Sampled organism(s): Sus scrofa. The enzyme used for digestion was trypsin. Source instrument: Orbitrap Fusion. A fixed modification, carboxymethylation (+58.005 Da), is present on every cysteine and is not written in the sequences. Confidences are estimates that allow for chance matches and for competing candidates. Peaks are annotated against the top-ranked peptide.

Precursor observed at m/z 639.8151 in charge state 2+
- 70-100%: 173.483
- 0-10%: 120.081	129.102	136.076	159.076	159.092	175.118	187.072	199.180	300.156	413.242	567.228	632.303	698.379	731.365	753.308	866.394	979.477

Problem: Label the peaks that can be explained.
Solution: 567.228 y4 | 753.308 y5 | 866.394 y6 | 979.477 y7 | 187.072 b2 | 300.156 b3 | 413.242 b4 | 129.102 y1-H2O | 159.076 a2 | 159.092 imm W

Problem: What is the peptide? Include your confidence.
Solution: DALLLWCQMK 0.99

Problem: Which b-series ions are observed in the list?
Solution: b2, b3 and b4.